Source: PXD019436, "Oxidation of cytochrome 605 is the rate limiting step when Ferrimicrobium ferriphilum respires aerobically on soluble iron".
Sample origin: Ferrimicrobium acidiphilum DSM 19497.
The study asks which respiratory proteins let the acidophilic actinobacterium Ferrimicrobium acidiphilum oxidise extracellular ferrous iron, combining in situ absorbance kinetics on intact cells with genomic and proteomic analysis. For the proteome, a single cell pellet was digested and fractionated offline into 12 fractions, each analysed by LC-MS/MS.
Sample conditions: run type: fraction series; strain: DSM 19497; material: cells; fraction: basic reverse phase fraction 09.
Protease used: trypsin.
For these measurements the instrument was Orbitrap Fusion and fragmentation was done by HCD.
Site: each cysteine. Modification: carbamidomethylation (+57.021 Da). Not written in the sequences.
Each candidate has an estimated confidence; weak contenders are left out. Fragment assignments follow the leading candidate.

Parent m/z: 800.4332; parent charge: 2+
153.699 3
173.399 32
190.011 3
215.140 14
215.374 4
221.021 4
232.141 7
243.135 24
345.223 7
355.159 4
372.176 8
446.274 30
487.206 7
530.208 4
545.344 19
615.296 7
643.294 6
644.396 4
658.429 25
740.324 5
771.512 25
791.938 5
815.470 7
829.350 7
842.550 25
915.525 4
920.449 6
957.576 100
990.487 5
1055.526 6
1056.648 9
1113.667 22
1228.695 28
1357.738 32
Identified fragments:
ion	m/z
a2+	215.140
y2+	232.141
b2+	243.135
y3+	345.223
b3+	372.176
y4+	446.274
b4+	487.206
y5+	545.344
a6+	615.296
b6+	643.294
y6+	658.429
y7+	771.512
b8+	829.350
y8+	842.550
y9+	957.576
b10+	1055.526
y10+	1056.648
y11+	1113.667
y12+	1228.695
y13+	1357.738
Sequence: LQ[+0.9840]EDGVDALLVTLGR
P(correct): 95%
Mods: deamidation on Q2; Molecular formula: C69H118N18O25; Error: +0.2 ppm; Intensity explained: 82%; Backbone bonds with an ion: 12 of 14; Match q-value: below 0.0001; Protein match: Putative peptidase (FEAC_01050, A0A0D8FXW7); Protein positions: 22-36; Taxon: Ferrimicrobium acidiphilum; Order not fixed by the main ion series: L1-Q2, G14-R15